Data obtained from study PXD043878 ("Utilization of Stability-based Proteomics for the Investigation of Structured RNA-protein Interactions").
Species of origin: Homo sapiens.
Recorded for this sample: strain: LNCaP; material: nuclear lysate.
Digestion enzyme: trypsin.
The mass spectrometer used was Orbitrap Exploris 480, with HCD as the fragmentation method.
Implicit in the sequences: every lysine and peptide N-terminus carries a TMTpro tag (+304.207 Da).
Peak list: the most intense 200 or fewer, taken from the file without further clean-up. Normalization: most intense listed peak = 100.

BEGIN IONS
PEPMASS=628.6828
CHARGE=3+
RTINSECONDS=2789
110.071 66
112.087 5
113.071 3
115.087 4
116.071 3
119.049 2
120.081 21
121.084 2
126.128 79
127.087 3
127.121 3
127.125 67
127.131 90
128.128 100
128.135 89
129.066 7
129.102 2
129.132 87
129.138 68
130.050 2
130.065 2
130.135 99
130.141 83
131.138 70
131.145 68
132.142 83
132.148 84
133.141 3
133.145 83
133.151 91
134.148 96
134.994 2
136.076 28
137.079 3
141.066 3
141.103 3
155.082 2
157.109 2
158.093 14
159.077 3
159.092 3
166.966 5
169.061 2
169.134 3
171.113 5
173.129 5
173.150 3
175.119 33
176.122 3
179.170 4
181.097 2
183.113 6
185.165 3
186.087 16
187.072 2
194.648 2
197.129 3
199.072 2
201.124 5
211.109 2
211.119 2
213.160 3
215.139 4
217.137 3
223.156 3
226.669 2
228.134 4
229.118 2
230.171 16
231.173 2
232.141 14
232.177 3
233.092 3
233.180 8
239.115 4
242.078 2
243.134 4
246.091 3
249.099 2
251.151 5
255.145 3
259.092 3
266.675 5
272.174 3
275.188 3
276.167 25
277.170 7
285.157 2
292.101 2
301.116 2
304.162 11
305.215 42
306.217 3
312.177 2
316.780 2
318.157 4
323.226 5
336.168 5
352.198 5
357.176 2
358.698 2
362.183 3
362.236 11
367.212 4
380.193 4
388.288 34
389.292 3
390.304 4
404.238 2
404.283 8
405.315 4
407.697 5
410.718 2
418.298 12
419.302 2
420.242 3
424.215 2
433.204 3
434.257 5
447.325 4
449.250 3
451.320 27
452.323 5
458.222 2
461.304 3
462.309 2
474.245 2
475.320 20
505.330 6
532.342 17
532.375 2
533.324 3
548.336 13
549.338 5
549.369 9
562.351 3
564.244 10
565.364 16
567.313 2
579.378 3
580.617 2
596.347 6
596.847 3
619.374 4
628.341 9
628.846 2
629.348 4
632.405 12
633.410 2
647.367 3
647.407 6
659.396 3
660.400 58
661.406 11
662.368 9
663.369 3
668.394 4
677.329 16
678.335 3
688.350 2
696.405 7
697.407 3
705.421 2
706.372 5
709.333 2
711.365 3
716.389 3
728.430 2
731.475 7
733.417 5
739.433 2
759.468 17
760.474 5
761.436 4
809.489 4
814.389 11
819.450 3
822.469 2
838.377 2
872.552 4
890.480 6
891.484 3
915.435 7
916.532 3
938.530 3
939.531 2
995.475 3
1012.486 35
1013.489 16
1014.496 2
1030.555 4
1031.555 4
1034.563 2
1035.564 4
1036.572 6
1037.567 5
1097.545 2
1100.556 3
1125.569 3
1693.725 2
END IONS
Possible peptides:
- GIGQVLPTHLMEER, 0.99
PTMs: only the fixed ones | Molecular formula: C76[13C]7H139N21[15N]2O24S | Calculated mass: 1883.0260 Da | Share of listed intensity explained: 73% | Bond coverage: 13 of 13 | Protein: Focal adhesion kinase 1 (PTK2, Q05397) | Protein positions: 798-811 | Protein's organism: Homo sapiens
Assignments:
110.071 → imm H
112.087 → imm R-NH3
126.128 → tag reporter
127.121 → tag reporter
127.125 → tag reporter
127.131 → tag reporter
128.128 → tag reporter
128.135 → tag reporter
129.132 → tag reporter
129.138 → tag reporter
130.135 → tag reporter
130.141 → tag reporter
131.138 → tag reporter
131.145 → tag reporter
132.142 → tag reporter
132.148 → tag reporter
133.141 → tag reporter
133.145 → tag reporter
133.151 → tag reporter
134.148 → tag reporter
157.109 → y(1)-H2O
158.093 → y(1)-NH3
175.119 → y(1)
176.122 → y(1) iso1
285.157 → GQV internal
304.162 → y(2)
305.215 → intact tag
306.217 → intact tag iso1
318.157 → PTH-H2O internal
336.168 → PTH internal
352.198 → THL internal
362.236 → b(1)
407.697 → y(6)++
433.204 → y(3)
447.325 → a(2)
449.250 → LPTH internal
458.222 → y(7)++
475.320 → b(2)
532.342 → b(3)
564.244 → y(4)
632.405 → a(4)
633.410 → a(4) iso1
660.400 → b(4)
661.406 → b(4) iso1
677.329 → y(5)
678.335 → y(5) iso1
709.333 → PTHLME internal
731.475 → a(5)
759.468 → b(5)
760.474 → b(5) iso1
814.389 → y(6)
872.552 → b(6)
915.435 → y(7)
1012.486 → y(8)
1013.489 → y(8) iso1
1014.496 → y(8) iso2
1125.569 → y(9)